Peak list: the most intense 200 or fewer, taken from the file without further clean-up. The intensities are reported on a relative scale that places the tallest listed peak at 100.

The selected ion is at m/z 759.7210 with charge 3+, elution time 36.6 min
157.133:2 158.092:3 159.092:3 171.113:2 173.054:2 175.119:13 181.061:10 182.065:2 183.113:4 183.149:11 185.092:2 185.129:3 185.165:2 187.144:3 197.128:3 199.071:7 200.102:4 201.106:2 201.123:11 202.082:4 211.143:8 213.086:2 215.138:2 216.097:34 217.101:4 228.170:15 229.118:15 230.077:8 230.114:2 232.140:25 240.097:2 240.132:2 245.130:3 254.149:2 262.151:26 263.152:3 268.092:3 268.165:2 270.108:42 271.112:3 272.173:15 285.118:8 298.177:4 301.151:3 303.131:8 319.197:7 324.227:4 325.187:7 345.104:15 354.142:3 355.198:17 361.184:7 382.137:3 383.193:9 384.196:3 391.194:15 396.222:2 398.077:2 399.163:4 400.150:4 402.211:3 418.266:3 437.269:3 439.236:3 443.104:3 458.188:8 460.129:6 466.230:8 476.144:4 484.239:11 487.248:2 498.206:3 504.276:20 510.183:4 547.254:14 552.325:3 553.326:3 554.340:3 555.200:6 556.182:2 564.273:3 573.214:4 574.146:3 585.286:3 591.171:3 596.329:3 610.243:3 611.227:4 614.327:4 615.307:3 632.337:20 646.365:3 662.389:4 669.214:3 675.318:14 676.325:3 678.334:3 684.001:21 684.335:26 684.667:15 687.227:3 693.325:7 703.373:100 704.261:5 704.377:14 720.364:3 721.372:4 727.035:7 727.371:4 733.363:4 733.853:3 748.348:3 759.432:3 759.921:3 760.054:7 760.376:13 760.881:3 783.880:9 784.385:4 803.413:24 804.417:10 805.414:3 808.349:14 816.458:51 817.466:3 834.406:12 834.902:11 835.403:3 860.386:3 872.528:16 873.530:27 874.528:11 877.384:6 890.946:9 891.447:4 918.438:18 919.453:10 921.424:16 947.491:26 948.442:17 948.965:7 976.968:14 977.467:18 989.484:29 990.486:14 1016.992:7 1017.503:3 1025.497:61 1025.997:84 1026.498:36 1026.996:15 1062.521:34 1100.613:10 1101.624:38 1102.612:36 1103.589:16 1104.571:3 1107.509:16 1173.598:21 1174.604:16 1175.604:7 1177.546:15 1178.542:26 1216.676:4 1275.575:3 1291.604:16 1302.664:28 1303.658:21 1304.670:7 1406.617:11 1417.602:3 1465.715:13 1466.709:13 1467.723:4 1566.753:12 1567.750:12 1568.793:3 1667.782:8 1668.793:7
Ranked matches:
1. VKPGDLTTYEALADKQWEGR (prob. 0.99)
Modifications: none; Elemental formula: C101H157N27O33; Share of listed intensity explained: 43%; Bond coverage: 16 of 19; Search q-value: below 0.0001; Measured neutral mass: 2276.141 Da
Fragment annotation: 175.119 is y1 | 232.140 is y2 | 361.184 is y3 | 547.254 is y4 | 675.318 is y5 | 803.413 is y6 | 402.211 is y6^2+ | 918.438 is y7 | 989.484 is y8 | 1173.598 is y10 | 1302.664 is y11 | 1465.715 is y12 | 733.363 is y12^2+ | 1566.753 is y13 | 783.880 is y13^2+ | 1667.782 is y14 | 834.406 is y14^2+ | 890.946 is y15^2+ | 976.968 is y17^2+ | 1025.497 is y18^2+ | 684.001 is y18^3+ | 228.170 is b2 | 1104.571 is b10 | 158.092 is y1-NH3 | 1016.992 is y18-NH3^2+ | 211.143 is b2-NH3 | 183.113 is b4-NH3^2+ | 240.132 is b5-H2O^2+ | 270.108 is int PGD | 383.193 is int PGDL | 484.239 is int PGDLT | 585.286 is int PGDLTT | 159.092 is immonium W | 271.112 is int PGD iso1 | 384.196 is int PGDL iso1 | 676.325 is y5 iso1 | 684.335 is y18^3+ iso1 | 684.667 is y18^3+ iso2 | 784.385 is y13^2+ iso1 | 804.417 is y6 iso1 | 805.414 is y6 iso2 | 834.902 is y14^2+ iso1 | 835.403 is y14^2+ iso2 | 891.447 is y15^2+ iso1 | 977.467 is y17^2+ iso1 | 990.486 is y8 iso1 | 1025.997 is y18^2+ iso1 | 1026.498 is y18^2+ iso2 | 1026.996 is y18^2+ iso3 | 1174.604 is y10 iso1 | 1175.604 is y10 iso2 | 1303.658 is y11 iso1 | 1304.670 is y11 iso2 | 1466.709 is y12 iso1 | 1467.723 is y12 iso2 | 1567.750 is y13 iso1 | 1668.793 is y14 iso1
Likely interfering peptide: SQSNPMPIIMVTAK (2+, m/z 758.90): 216.097 is b2 | 303.131 is b3 | 319.197 is y3 | 418.266 is y4 | 662.389 is y6 | 872.528 is y8 | 1100.613 is y10

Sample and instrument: The peptides come from proteins digested with trypsin. Analysis was carried out on Q Exactive.